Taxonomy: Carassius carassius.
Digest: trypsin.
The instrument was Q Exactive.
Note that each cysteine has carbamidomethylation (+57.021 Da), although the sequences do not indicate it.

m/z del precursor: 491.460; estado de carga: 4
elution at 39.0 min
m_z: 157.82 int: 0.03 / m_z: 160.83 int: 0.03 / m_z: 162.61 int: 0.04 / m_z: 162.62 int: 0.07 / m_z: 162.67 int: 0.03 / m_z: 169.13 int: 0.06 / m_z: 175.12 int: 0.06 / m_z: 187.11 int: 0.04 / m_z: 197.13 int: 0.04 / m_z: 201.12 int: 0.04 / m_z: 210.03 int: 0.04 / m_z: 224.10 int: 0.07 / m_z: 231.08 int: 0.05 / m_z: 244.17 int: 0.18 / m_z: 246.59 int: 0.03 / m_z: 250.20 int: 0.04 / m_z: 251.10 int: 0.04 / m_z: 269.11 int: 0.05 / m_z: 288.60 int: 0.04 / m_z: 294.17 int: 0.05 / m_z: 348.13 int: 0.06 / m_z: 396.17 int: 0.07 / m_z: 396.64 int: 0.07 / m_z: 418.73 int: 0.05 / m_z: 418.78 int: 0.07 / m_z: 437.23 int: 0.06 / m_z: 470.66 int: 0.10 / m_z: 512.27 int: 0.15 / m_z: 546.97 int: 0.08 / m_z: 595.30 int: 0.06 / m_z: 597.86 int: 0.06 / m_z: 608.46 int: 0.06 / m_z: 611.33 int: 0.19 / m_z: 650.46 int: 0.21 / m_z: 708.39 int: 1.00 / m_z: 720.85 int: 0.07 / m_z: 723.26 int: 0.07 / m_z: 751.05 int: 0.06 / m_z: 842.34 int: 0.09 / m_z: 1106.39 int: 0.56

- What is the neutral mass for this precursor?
  1961.811 Da [(m/z − 1.00728) × 4].

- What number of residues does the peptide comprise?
  Residues: 16.

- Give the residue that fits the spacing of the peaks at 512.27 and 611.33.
  A difference of 99.06 is observed; it matches valine (V), residue mass 99.07.

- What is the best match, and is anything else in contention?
    RHS[Phospho]DFCGPSMPVMHPK 0.99

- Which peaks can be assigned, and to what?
  169.13	int(PV-CO)
197.13	int(PV)
244.17	y2
269.11	int(MH)
288.60	b4++
294.17	b2
470.66	b7++
512.27	y4
611.33	y5
708.39	y6
723.26	b5
842.34	b7-H3PO4
1106.39	b9-H2O

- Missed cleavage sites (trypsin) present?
  1 in total, after R1.